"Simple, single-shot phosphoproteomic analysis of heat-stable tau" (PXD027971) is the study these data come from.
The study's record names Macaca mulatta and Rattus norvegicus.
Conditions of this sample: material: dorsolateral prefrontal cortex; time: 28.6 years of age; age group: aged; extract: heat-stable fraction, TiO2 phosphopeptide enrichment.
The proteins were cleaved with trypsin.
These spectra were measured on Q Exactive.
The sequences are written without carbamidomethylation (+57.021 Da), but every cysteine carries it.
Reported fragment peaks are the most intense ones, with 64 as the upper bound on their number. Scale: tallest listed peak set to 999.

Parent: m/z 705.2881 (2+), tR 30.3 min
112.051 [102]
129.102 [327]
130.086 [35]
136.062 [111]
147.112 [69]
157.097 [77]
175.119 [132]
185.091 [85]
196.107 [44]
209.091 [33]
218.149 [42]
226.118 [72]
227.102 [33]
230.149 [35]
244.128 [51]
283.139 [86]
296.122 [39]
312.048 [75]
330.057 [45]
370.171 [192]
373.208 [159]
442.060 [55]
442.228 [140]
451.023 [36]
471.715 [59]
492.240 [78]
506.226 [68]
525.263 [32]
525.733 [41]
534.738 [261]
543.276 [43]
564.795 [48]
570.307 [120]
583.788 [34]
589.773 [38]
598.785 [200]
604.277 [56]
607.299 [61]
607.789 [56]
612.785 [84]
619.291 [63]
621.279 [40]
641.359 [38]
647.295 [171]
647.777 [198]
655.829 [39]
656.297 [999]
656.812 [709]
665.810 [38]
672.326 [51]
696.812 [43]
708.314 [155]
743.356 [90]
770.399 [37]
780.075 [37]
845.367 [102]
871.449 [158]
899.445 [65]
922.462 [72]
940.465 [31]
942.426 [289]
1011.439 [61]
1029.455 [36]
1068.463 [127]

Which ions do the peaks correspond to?
ion	m/z
y1 +R	175.119
y4 +TSE	492.240
y5 +E	621.279
y6 +S	708.314
y7 +H	845.367
y8 +P	942.426
y8++	471.715
y11++ +KGS(+79.97)	647.777
b2 +DK	244.128
y9-H3PO4	1011.439
y9-H3PO4++	506.226
y10-H3PO4	1068.463
y10-H3PO4++	534.738
y11-H3PO4++	598.785
b2-H2O	226.118
b2-NH3	227.102
b3-H2O	283.139
b4-H3PO4	370.171
b6-H3PO4	604.277
precursor-H3PO4++	656.297

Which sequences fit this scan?
DKGS(+79.97)PHSETSER - firm, 99%

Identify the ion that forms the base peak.
m/z 656.297: precursor-H3PO4++, the whole peptide after loss of phosphoric acid.

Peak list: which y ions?
y1, y4, y5, y6, y7, y8 and y11.

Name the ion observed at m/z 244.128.
The peak at m/z 244.128 belongs to b2, i.e. the first 2 residues (DK), charge 1+.